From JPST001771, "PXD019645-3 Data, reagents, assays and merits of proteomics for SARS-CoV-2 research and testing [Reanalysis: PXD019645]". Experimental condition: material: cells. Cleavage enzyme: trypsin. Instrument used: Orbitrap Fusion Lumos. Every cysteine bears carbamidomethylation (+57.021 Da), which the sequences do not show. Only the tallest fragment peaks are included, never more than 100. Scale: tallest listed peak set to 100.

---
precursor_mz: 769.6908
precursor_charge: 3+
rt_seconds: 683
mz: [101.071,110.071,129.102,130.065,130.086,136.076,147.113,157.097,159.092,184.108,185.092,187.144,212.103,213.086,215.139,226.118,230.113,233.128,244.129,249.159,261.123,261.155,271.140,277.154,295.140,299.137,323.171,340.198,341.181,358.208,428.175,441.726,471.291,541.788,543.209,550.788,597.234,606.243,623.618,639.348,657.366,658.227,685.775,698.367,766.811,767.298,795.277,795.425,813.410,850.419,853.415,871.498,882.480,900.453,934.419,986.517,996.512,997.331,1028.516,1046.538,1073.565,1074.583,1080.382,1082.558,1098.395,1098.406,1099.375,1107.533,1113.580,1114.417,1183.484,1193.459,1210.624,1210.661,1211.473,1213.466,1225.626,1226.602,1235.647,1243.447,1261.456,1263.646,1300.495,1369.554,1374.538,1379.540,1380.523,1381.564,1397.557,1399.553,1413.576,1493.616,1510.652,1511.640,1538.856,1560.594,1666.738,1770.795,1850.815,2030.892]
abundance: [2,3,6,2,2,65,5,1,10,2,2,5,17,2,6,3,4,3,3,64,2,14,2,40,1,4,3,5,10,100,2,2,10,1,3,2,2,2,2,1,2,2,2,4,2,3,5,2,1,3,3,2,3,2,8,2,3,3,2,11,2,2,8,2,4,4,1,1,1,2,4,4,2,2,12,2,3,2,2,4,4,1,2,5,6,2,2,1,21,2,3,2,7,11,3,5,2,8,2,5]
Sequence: LYYPSQDDDHSDTLWIPNK
Confidence: 99%
Modifications: none | Elemental formula: C104H147N25O35 | Calculated monoisotopic mass: 2306.0491 Da | Intensity explained: 65% | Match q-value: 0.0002 | Measured neutral mass: 2306.051 Da
Marked peaks: 358.21 y3; 136.08 imm Y; 249.16 a2; 277.15 b2; 212.10 int(PN); 261.16 y2; 159.09 imm W; 341.18 y3-NH3; 471.29 y4; 934.42 y16²⁺; 1770.80 y15; 129.10 y1-H2O; 215.14 int(TL); 340.20 y3-H2O; 147.11 y1; 187.14 int(TL-CO); 2030.89 y17; 244.13 y2-NH3; 110.07 imm H; 233.13 int(YP-CO); 1073.57 y9; 657.37 y5; 658.23 int(PSQDDD); 261.12 int(YP); 185.09 int(PS); 184.11 int(PN-CO); 871.50 y7; 1210.62 y10; 1666.74 y14-NH3; 1850.82 y16-NH3; 428.18 int(PSQD); 986.52 y8; 101.07 imm Q; 130.09 y1-NH3; 157.10 int(PS-CO)